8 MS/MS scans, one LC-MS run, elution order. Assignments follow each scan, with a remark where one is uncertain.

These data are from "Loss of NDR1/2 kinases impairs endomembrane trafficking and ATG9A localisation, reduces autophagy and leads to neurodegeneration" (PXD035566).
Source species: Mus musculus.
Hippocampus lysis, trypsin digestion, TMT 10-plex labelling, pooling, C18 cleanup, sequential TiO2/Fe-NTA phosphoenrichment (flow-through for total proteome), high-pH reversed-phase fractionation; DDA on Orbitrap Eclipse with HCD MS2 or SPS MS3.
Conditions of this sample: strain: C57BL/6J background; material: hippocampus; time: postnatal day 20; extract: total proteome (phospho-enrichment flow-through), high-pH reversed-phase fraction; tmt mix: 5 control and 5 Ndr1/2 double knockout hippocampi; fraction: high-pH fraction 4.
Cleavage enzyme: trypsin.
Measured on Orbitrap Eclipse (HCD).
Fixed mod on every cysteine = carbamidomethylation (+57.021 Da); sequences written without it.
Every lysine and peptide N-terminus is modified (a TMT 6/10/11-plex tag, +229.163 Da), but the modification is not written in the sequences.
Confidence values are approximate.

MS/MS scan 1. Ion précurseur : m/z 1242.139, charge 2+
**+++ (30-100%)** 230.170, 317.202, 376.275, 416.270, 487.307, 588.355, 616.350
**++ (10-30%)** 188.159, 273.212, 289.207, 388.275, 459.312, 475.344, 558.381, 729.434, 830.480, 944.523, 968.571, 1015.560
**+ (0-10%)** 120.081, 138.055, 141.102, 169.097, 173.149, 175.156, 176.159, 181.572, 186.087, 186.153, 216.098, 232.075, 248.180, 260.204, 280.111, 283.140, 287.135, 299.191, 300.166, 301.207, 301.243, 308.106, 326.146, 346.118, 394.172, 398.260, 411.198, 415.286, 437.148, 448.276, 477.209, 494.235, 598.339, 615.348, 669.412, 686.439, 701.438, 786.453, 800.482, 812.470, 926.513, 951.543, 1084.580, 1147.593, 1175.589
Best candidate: SVAEITNACFEPANQM(ox)VK (95%)
Elemental formula: C101[13C]8H177N25[15N]2O34S2 | Backbone bonds with an ion: 11 of 17 | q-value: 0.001
Fragment matches: 376.275 = y1, 475.344 = y2, 317.202 = b1, 416.270 = b2, 487.307 = b3, 616.350 = b4, 729.434 = b5, 830.480 = b6, 944.523 = b7, 1015.560 = b8, 1175.589 = b9, 558.381 = y3-CH4SO, 686.439 = y4-CH4SO, 800.482 = y5-CH4SO, 968.571 = y7-CH4SO, 398.260 = b2-H2O, 598.339 = b4-H2O, 812.470 = b6-H2O, 926.513 = b7-H2O, 289.207 = a1, 388.275 = a2, 459.312 = a3, 588.355 = a4, 701.438 = a5, 1147.593 = a9, 141.102 = internal PA-CO, 169.097 = internal PA, 186.087 = internal NA, 216.098 = internal TN, 232.075 = internal AC, 280.111 = internal CF-CO, 283.140 = internal PAN, 287.135 = internal TNA, 308.106 = internal CF, 346.118 = internal NAC, 411.198 = internal PANQ, 437.148 = internal CFE, 120.081 = imm F, 230.170 = whole tag

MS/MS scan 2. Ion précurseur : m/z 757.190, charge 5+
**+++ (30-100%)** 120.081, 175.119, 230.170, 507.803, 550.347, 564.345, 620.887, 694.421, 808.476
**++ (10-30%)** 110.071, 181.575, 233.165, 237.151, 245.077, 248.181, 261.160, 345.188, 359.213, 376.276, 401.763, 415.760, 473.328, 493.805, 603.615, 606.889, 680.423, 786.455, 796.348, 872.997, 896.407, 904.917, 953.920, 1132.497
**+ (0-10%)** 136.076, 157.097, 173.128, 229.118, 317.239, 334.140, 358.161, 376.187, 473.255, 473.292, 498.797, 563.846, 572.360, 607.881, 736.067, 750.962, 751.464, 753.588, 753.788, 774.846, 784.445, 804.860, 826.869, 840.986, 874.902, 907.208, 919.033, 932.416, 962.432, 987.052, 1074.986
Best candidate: ENKPSIIFIDEIDSLCGSRSENESEAARR isolated at M+1 (99%)
Elemental formula: C153[13C]8H264N44[15N]2O56S | Backbone bonds with an ion: 16 of 28 | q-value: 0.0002 | Species: Mus musculus
Fragment matches: 175.119 = y1, 473.292 = y4, 237.151 = y4²⁺, 345.188 = y6²⁺, 804.860 = y14²⁺, 904.917 = y16²⁺, 603.615 = y16³⁺, 962.432 = y17²⁺, 359.213 = b1, 473.255 = b2, 415.760 = b3²⁺, 507.803 = b5²⁺, 564.345 = b6²⁺, 620.887 = b7²⁺, 694.421 = b8²⁺, 750.962 = b9²⁺, 808.476 = b10²⁺, 872.997 = b11²⁺, 987.052 = b13²⁺, 796.348 = y14-NH3²⁺, 896.407 = y16-NH3²⁺, 953.920 = y17-NH3²⁺, 1074.986 = y19-NH3²⁺, 1132.497 = y20-NH3²⁺, 498.797 = b5-H2O²⁺, 753.588 = prec-NH3⁵⁺, 229.118 = internal ID, 233.165 = internal IF-CO, 245.077 = internal DE, 261.160 = internal IF, 358.161 = internal IDE, 376.187 = internal FID, 120.081 = imm F, 230.170 = whole tag, 751.464 = b9²⁺ isotope, 753.788 = prec-NH3⁵⁺ isotope

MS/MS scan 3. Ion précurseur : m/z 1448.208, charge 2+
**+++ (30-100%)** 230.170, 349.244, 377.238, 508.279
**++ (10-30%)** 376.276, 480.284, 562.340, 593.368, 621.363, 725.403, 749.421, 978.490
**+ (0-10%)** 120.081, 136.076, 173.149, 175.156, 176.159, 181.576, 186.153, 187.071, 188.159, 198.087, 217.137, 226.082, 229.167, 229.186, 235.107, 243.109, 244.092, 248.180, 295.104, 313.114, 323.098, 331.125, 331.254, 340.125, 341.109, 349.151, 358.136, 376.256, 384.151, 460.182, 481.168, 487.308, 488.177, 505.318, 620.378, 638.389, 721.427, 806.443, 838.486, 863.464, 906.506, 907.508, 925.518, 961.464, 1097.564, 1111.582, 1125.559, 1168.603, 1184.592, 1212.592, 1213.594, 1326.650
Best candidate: FMIQGGDFSNQNGTGGESIYGEK isolated at M+1 (98%)
Elemental formula: C120[13C]8H194N30[15N]2O42S | Backbone bonds with an ion: 17 of 22 | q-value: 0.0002 | Species: Mus musculus
Fragment matches: 376.276 = y1, 505.318 = y2, 562.340 = y3, 725.403 = y4, 838.486 = y5, 925.518 = y6, 1111.582 = y8, 1168.603 = y9, 377.238 = b1, 508.279 = b2, 621.363 = b3, 749.421 = b4, 806.443 = b5, 863.464 = b6, 978.490 = b7, 1125.559 = b8, 1212.592 = b9, 487.308 = y2-H2O, 907.508 = y6-H2O, 961.464 = b7-NH3, 349.244 = a1, 480.284 = a2, 593.368 = a3, 721.427 = a4, 1097.564 = a8, 1184.592 = a9, 187.071 = internal GE, 226.082 = internal GGE-H2O, 235.107 = internal FS, 243.109 = internal NQ, 244.092 = internal GGE, 331.125 = internal GGES, 349.151 = internal FSN, 358.136 = internal QGGD, 120.081 = imm F, 136.076 = imm Y, 230.170 = whole tag, 1213.594 = b9 isotope

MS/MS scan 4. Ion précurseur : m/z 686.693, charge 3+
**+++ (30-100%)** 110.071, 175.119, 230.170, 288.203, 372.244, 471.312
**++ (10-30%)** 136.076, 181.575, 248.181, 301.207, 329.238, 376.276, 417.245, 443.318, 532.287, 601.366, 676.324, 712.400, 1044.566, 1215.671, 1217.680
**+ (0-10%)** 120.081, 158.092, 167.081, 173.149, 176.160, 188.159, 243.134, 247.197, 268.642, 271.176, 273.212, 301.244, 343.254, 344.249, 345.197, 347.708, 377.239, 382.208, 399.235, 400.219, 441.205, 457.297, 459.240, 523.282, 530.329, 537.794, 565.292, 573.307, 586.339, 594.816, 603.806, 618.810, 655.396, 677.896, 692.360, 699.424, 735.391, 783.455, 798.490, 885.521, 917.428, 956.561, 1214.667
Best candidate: unidentified

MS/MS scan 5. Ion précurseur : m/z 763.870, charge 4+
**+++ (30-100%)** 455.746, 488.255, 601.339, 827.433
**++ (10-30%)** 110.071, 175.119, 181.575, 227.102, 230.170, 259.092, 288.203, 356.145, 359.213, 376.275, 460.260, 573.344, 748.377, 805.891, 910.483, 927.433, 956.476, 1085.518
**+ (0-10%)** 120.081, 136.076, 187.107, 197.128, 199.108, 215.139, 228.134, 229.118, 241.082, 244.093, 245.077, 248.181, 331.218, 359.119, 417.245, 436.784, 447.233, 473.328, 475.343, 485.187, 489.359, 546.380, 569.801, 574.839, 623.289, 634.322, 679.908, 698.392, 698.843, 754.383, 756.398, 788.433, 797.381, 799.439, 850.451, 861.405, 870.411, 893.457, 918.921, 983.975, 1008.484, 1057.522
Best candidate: EEIPEEELNEDVEEIDHAERELR isolated at M+1 (99%)
Elemental formula: C125[13C]4H204N33[15N]O51 | Backbone bonds with an ion: 19 of 22 | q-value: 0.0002 | Species: Mus musculus
Fragment matches: 175.119 = y1, 288.203 = y2, 417.245 = y3, 573.344 = y4, 910.483 = y7, 455.746 = y7²⁺, 569.801 = y9²⁺, 634.322 = y10²⁺, 698.843 = y11²⁺, 748.377 = y12²⁺, 805.891 = y13²⁺, 870.411 = y14²⁺, 927.433 = y15²⁺, 983.975 = y16²⁺, 359.213 = b1, 488.255 = b2, 601.339 = b3, 698.392 = b4, 827.433 = b5, 956.476 = b6, 1085.518 = b7, 756.398 = y6-NH3, 893.457 = y7-NH3, 447.233 = y7-NH3²⁺, 1008.484 = y8-NH3, 797.381 = y13-NH3²⁺, 861.405 = y14-H2O²⁺, 918.921 = y15-NH3²⁺, 331.218 = a1, 460.260 = a2, 799.439 = a5, 1057.522 = a7, 199.108 = internal PE-CO, 227.102 = internal PE, 228.134 = internal LN, 229.118 = internal VE, 241.082 = internal EE-H2O, 244.093 = internal NE, 245.077 = internal ED, 259.092 = internal EE, 356.145 = internal PEE, 359.119 = internal NED, 485.187 = internal PEEE, 110.071 = imm H, 230.170 = whole tag

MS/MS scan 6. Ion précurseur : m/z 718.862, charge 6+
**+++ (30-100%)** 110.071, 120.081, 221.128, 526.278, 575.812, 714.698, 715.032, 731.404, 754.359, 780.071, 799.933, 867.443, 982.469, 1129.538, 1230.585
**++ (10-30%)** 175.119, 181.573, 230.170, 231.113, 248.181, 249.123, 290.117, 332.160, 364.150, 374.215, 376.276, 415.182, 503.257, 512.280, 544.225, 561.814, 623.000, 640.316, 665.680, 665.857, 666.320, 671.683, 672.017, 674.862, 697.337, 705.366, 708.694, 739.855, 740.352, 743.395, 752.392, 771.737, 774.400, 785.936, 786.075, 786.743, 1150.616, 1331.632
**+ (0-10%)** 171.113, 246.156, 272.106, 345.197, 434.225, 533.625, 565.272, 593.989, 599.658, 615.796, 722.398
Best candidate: DDRLGQHVPTLHPTSEELTIAGMTFTTFDLGGHEQAR isolated at M+1 (99%)
Elemental formula: C184[13C]4H293N52[15N]O61S | Backbone bonds with an ion: 24 of 36 | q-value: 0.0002 | Species: Mus musculus
Fragment matches: 175.119 = y1, 246.156 = y2, 374.215 = y3, 503.257 = y4, 640.316 = y5, 697.337 = y6, 754.359 = y7, 867.443 = y8, 434.225 = y8²⁺, 982.469 = y9, 1129.538 = y10, 565.272 = y10²⁺, 1230.585 = y11, 615.796 = y11²⁺, 1331.632 = y12, 666.320 = y12²⁺, 739.855 = y13²⁺, 345.197 = b1, 526.278 = b7²⁺, 1150.616 = b8, 575.812 = b8²⁺, 674.862 = b10²⁺, 731.404 = b11²⁺, 799.933 = b12²⁺, 533.625 = b12³⁺, 599.658 = b14³⁺, 671.683 = b16³⁺, 714.698 = b17³⁺, 752.392 = b18³⁺, 786.075 = b19³⁺, 665.857 = b10-H2O²⁺, 722.398 = b11-H2O²⁺, 171.113 = internal LG, 221.128 = internal TF-CO, 231.113 = internal TF-H2O, 249.123 = internal TF, 272.106 = internal GMT-H2O, 290.117 = internal GMT, 364.150 = internal TFD, 415.182 = internal PTSE, 544.225 = internal PTSEE, 110.071 = imm H, 120.081 = imm F, 230.170 = whole tag, 672.017 = b16³⁺ isotope, 715.032 = b17³⁺ isotope, 740.352 = y13²⁺ isotope

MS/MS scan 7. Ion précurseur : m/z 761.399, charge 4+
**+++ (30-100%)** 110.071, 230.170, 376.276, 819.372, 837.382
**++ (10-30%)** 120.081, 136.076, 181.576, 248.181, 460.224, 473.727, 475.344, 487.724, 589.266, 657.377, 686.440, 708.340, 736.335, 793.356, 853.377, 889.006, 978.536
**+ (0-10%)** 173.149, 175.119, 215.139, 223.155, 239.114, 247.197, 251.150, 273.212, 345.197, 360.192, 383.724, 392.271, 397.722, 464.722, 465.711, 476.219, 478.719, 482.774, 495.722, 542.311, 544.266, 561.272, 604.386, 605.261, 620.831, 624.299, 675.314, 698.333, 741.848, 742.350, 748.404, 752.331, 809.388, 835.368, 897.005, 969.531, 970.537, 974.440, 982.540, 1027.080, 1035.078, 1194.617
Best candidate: DDEFTHLYTLIVRP(ox)DNTYEVK (35%)
Fragment matches: 376.276 = y1, 475.344 = y2, 604.386 = y3, 982.540 = y6, 897.005 = y13²⁺, 978.536 = y14²⁺, 1035.078 = y15²⁺, 345.197 = b1, 460.224 = b2, 589.266 = b3, 736.335 = b4, 837.382 = b5, 974.440 = b6, 487.724 = b6²⁺, 544.266 = b7²⁺, 969.531 = y14-H2O²⁺, 819.372 = b5-H2O, 478.719 = b6-H2O²⁺, 561.272 = a3, 708.340 = a4, 809.388 = a5, 215.139 = internal TL, 223.155 = internal HL-CO, 239.114 = internal TH, 251.150 = internal HL, 110.071 = imm H, 120.081 = imm F, 136.076 = imm Y, 230.170 = whole tag

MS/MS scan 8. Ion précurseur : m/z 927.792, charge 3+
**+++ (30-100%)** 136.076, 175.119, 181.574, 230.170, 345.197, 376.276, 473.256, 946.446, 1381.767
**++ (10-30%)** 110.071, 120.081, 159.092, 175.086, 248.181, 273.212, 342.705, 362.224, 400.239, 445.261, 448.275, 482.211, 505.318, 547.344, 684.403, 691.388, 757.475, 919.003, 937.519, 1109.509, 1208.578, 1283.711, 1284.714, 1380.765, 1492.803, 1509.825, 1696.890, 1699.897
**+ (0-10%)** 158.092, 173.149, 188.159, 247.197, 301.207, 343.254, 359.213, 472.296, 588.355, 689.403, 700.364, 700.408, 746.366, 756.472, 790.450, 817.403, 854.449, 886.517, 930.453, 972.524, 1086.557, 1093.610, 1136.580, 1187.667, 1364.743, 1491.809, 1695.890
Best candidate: W(ox)GEAGAEYVVESTGVFTTM(ox)EK (35%)
Fragment matches: 376.276 = y1, 505.318 = y2, 854.449 = y5, 746.366 = b5, 817.403 = b6, 946.446 = b7, 1109.509 = b8, 1208.578 = b9, 588.355 = y3-CH4SO, 689.403 = y4-CH4SO, 790.450 = y5-CH4SO, 937.519 = y6-CH4SO, 1093.610 = y8-CH4SO, 120.081 = imm F, 136.076 = imm Y, 159.092 = imm W, 230.170 = whole tag